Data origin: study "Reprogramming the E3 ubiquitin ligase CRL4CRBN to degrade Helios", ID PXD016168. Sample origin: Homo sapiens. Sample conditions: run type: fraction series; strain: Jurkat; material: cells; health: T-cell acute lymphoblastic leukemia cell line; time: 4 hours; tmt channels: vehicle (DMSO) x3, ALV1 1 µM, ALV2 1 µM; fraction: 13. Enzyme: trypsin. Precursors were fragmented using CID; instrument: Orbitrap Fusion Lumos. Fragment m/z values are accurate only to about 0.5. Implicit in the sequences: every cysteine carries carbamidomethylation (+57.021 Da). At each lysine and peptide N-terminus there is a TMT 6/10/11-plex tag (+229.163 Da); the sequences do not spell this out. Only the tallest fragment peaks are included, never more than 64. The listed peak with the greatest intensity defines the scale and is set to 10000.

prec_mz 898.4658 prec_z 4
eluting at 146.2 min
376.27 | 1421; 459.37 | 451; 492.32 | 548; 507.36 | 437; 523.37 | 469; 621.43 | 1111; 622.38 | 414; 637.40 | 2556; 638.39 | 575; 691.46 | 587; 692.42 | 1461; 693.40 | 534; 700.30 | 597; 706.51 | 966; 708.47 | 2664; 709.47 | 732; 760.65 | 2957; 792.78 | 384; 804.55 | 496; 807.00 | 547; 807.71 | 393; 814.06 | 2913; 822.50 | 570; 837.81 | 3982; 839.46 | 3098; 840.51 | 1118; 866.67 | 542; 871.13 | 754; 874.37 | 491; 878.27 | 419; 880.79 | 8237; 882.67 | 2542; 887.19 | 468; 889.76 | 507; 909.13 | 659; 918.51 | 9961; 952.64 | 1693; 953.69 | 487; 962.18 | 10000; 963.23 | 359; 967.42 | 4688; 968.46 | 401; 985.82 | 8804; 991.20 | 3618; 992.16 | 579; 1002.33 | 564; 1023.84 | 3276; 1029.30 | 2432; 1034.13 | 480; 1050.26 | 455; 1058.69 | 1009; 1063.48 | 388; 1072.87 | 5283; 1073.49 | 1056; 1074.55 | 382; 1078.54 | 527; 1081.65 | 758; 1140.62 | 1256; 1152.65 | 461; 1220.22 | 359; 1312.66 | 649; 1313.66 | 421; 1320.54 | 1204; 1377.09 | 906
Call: FDGRPTKPPPNSYSLYCAELMANM[Oxidation]K 80%; FDGRPTKPPPNSYSLYCAELM[Oxidation]ANMK 20%
The doubt is over which residue is modified.
Protein's organism: Homo sapiens; Measured neutral mass: 3589.834 Da
Annotated peaks under the best match:
  376.27 y1
  523.37 y2
  637.40 y3
  708.47 y4
  839.46 y5
  952.64 y6
  1081.65 y7
  1152.65 y8
  1312.66 y9
  492.32 b2
  1058.69 b15^2
  706.51 b15^3
  760.65 b16^3
  1220.22 b17^2
  814.06 b17^3
  837.81 b18^3
  1320.54 b19^2
  880.79 b19^3
  1377.09 b20^2
  918.51 b20^3
  962.18 b21^3
  985.82 b22^3
  1023.84 b23^3
  691.46 y4-NH3
  822.50 y5-NH3
  1063.48 y7-H2O
  638.39 y3 isotope
  709.47 y4 isotope
  840.51 y5 isotope
  953.69 y6 isotope
  1313.66 y9 isotope